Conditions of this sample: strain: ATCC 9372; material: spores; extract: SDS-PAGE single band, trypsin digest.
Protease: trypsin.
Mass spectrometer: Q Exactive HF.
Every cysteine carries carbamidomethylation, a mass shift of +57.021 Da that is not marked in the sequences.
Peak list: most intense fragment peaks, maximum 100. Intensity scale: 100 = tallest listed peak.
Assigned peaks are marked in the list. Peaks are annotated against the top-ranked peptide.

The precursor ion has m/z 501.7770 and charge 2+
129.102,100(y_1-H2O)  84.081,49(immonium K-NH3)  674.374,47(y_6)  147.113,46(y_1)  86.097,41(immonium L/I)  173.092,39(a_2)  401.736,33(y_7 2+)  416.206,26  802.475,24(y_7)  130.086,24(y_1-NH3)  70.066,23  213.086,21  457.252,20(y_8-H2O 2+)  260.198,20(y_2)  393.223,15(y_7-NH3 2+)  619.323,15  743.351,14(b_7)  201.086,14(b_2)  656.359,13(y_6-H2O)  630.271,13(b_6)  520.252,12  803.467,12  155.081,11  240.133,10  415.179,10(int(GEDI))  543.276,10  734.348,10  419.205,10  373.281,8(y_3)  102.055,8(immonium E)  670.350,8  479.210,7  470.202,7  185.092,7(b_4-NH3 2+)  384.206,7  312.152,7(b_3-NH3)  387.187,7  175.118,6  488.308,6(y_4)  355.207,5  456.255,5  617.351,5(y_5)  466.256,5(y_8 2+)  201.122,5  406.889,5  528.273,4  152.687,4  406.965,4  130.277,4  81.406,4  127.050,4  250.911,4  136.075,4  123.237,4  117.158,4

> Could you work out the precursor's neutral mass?
M = (m/z − 1.00728) × 2 = 1001.539 Da.

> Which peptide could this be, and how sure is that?
AEKGEDILK
Confidence: 0.99
Probable co-eluting peptide: GDPDVTPM[+15.9949]R (2+, m/z 502.23): 175.12 -> y_1, 419.21 -> y_3, 520.25 -> y_4, 619.32 -> y_5, 734.35 -> y_6